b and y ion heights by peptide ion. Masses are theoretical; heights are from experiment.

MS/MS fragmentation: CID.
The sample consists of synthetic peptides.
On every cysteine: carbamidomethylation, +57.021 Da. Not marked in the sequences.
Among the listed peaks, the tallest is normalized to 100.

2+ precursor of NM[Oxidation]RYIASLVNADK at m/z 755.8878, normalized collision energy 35
Masse 262.086, Int. 10 [b2]; Masse 333.177, Int. 6 [y3]; Masse 373.706, Int. 3 [y7(2+)]; Masse 383.189, Int. 4 [b6(2+)]; Masse 409.224, Int. 4 [y8(2+)]; Masse 418.187, Int. 5 [b3]
Masse 426.705, Int. 3 [b7(2+)]; Masse 447.220, Int. 27 [y4]; Masse 483.247, Int. 8 [b8(2+)]; Masse 532.781, Int. 8 [b9(2+)]; Masse 546.288, Int. 18 [y5]; Masse 547.298, Int. 5 [y10(2+)]
Masse 581.250, Int. 9 [b4]; Masse 589.803, Int. 4 [b10(2+)]; Masse 625.349, Int. 20 [y11(2+)]; Masse 659.372, Int. 13 [y6]; Masse 682.835, Int. 10 [b12(2+)]; Masse 694.334, Int. 19 [b5]
Masse 698.866, Int. 18 [y12(2+)]; Masse 746.404, Int. 100 [y7]; Masse 765.371, Int. 9 [b6]; Masse 817.441, Int. 19 [y8]; Masse 852.403, Int. 10 [b7]; Masse 930.525, Int. 8 [y9]
Masse 965.487, Int. 24 [b8]; Masse 1064.556, Int. 37 [b9]; Masse 1093.589, Int. 10 [y10]; Masse 1178.599, Int. 11 [b10]; Masse 1249.636, Int. 14 [b11]; Masse 1364.663, Int. 25 [b12]

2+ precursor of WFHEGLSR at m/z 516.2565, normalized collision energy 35
Masse 175.119, Int. 2 [y1]; Masse 262.151, Int. 3 [y2]; Masse 334.155, Int. 6 [b2]; Masse 349.683, Int. 100 [y6(2+)]; Masse 423.217, Int. 11 [y7(2+)]; Masse 432.257, Int. 18 [y4]
Masse 471.214, Int. 13 [b3]; Masse 561.299, Int. 24 [y5]; Masse 600.257, Int. 6 [b4]; Masse 698.358, Int. 51 [y6]; Masse 770.362, Int. 3 [b6]; Masse 845.426, Int. 4 [y7]
Masse 857.394, Int. 1 [b7]

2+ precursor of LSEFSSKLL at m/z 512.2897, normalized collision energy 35
Masse 201.123, Int. 25 [b2]; Masse 245.186, Int. 24 [y2]; Masse 330.166, Int. 13 [b3]; Masse 347.710, Int. 5 [y6(2+)]; Masse 373.281, Int. 11 [y3]; Masse 390.200, Int. 9 [b7(2+)]
Masse 412.232, Int. 9 [y7(2+)]; Masse 446.742, Int. 46 [b8(2+)]; Masse 455.748, Int. 11 [y8(2+)]; Masse 460.313, Int. 33 [y4]; Masse 477.234, Int. 25 [b4]; Masse 547.345, Int. 56 [y5]
Masse 564.266, Int. 7 [b5]; Masse 651.298, Int. 8 [b6]; Masse 694.413, Int. 64 [y6]; Masse 779.393, Int. 57 [b7]; Masse 823.456, Int. 62 [y7]; Masse 892.477, Int. 100 [b8]
Masse 910.488, Int. 20 [y8]

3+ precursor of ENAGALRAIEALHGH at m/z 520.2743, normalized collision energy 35
Masse 156.077, Int. 2 [y1]; Masse 175.582, Int. 2 [y3(2+)]; Masse 213.098, Int. 11 [y2]; Masse 232.124, Int. 3 [y4(2+)]; Masse 244.093, Int. 8 [b2]; Masse 267.643, Int. 9 [y5(2+)]
Masse 315.130, Int. 5 [b3]; Masse 332.164, Int. 12 [y6(2+)]; Masse 350.157, Int. 25 [y3]; Masse 356.690, Int. 3 [b7(2+)]; Masse 372.151, Int. 3 [b4]; Masse 388.706, Int. 18 [y7(2+)]
Masse 392.209, Int. 5 [b8(2+)]; Masse 424.225, Int. 8 [y8(2+)]; Masse 443.188, Int. 8 [b5]; Masse 448.751, Int. 14 [b9(2+)]; Masse 463.241, Int. 63 [y4]; Masse 502.275, Int. 75 [y9(2+)]
Masse 513.272, Int. 8 [b10(2+)]; Masse 534.278, Int. 38 [y5]; Masse 548.791, Int. 5 [b11(2+)]; Masse 556.273, Int. 8 [b6]; Masse 558.817, Int. 69 [y10(2+)]; Masse 594.336, Int. 49 [y11(2+)]
Masse 605.333, Int. 15 [b12(2+)]; Masse 622.847, Int. 91 [y12(2+)]; Masse 658.365, Int. 55 [y13(2+)]; Masse 663.321, Int. 100 [y6]; Masse 673.862, Int. 14 [b13(2+)]; Masse 702.373, Int. 14 [b14(2+)]
Masse 712.374, Int. 5 [b7]; Masse 715.387, Int. 29 [y14(2+)]; Masse 776.405, Int. 6 [y7]; Masse 783.411, Int. 3 [b8]; Masse 847.442, Int. 5 [y8]; Masse 896.495, Int. 2 [b9]

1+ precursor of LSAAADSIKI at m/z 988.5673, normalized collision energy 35
Masse 343.198, Int. 7 [b4]; Masse 373.281, Int. 7 [y3]; Masse 414.235, Int. 33 [b5]; Masse 460.313, Int. 75 [y4]; Masse 529.262, Int. 42 [b6]; Masse 575.340, Int. 44 [y5]
Masse 616.294, Int. 60 [b7]; Masse 646.377, Int. 42 [y6]; Masse 717.414, Int. 38 [y7]; Masse 729.378, Int. 100 [b8]; Masse 788.451, Int. 53 [y8]; Masse 857.473, Int. 53 [b9]
Masse 875.483, Int. 87 [y9]

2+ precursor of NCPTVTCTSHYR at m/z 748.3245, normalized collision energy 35
Masse 275.081, Int. 10 [b2]; Masse 338.182, Int. 3 [y2]; Masse 473.181, Int. 2 [b4]; Masse 475.241, Int. 3 [y3]; Masse 512.237, Int. 7 [y8(2+)]; Masse 562.273, Int. 6 [y4]
Masse 562.761, Int. 2 [y9(2+)]; Masse 572.250, Int. 3 [b5]; Masse 611.288, Int. 100 [y10(2+)]; Masse 663.321, Int. 6 [y5]; Masse 673.297, Int. 3 [b6]; Masse 691.303, Int. 47 [y11(2+)]
Masse 823.352, Int. 11 [y6]; Masse 924.399, Int. 28 [y7]; Masse 1023.468, Int. 30 [y8]; Masse 1124.515, Int. 3 [y9]; Masse 1158.467, Int. 2 [b10]; Masse 1221.568, Int. 49 [y10]
Masse 1321.530, Int. 2 [b11]

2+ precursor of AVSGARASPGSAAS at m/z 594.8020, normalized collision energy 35
Masse 471.244, Int. 5 [b11(2+)]; Masse 489.230, Int. 37 [y6]; Masse 506.762, Int. 34 [b12(2+)]; Masse 509.749, Int. 6 [y12(2+)]; Masse 542.305, Int. 100 [b6]; Masse 576.262, Int. 9 [y7]
Masse 613.342, Int. 4 [b7]; Masse 647.299, Int. 1 [y8]; Masse 700.374, Int. 42 [b8]; Masse 854.448, Int. 1 [b10]; Masse 941.480, Int. 5 [b11]; Masse 1012.517, Int. 5 [b12]
Masse 1018.491, Int. 3 [y12]

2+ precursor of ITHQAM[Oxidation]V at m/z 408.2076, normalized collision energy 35
Masse 118.086, Int. 2 [y1]; Masse 215.139, Int. 4 [b2]; Masse 265.122, Int. 17 [y2]; Masse 276.150, Int. 1 [b5(2+)]; Masse 336.159, Int. 18 [y3]; Masse 349.668, Int. 100 [b6(2+)]
Masse 352.198, Int. 7 [b3]; Masse 464.217, Int. 4 [y4]; Masse 480.257, Int. 6 [b4]; Masse 551.294, Int. 20 [b5]; Masse 601.276, Int. 8 [y5]; Masse 698.329, Int. 36 [b6]
Masse 702.324, Int. 7 [y6]

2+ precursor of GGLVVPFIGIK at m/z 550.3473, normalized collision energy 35
Masse 228.134, Int. 19 [b3]; Masse 317.218, Int. 4 [y3]; Masse 327.203, Int. 39 [b4]; Masse 337.715, Int. 1 [y6(2+)]; Masse 426.271, Int. 62 [b5]; Masse 430.302, Int. 2 [y4]
Masse 436.784, Int. 2 [y8(2+)]; Masse 493.326, Int. 10 [y9(2+)]; Masse 521.837, Int. 2 [y10(2+)]; Masse 523.324, Int. 7 [b6]; Masse 577.371, Int. 1 [y5]; Masse 670.392, Int. 1 [b7]
Masse 674.424, Int. 100 [y6]; Masse 773.492, Int. 69 [y7]; Masse 783.476, Int. 4 [b8]; Masse 872.560, Int. 19 [y8]; Masse 953.582, Int. 8 [b10]

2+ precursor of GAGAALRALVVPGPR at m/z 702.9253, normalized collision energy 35
Masse 257.124, Int. 3 [b4]; Masse 272.172, Int. 2 [y2]; Masse 299.177, Int. 1 [b7(2+)]; Masse 328.162, Int. 4 [b5]; Masse 329.193, Int. 4 [y3]; Masse 369.237, Int. 2 [y7(2+)]
Masse 391.238, Int. 3 [b9(2+)]; Masse 404.756, Int. 1 [y8(2+)]; Masse 426.246, Int. 41 [y4]; Masse 440.772, Int. 3 [b10(2+)]; Masse 441.246, Int. 5 [b6]; Masse 482.806, Int. 3 [y9(2+)]
Masse 525.314, Int. 23 [y5]; Masse 539.348, Int. 5 [y10(2+)]; Masse 567.343, Int. 4 [b13(2+)]; Masse 574.867, Int. 6 [y11(2+)]; Masse 597.347, Int. 17 [b7]; Masse 610.385, Int. 8 [y12(2+)]
Masse 624.383, Int. 17 [y6]; Masse 638.896, Int. 10 [y13(2+)]; Masse 668.384, Int. 4 [b8]; Masse 674.415, Int. 16 [y14(2+)]; Masse 737.467, Int. 19 [y7]; Masse 781.468, Int. 4 [b9]
Masse 808.504, Int. 39 [y8]; Masse 880.536, Int. 23 [b10]; Masse 964.605, Int. 3 [y9]; Masse 979.605, Int. 100 [b11]; Masse 1076.657, Int. 2 [b12]; Masse 1077.689, Int. 1 [y10]
Masse 1133.679, Int. 10 [b13]; Masse 1230.732, Int. 7 [b14]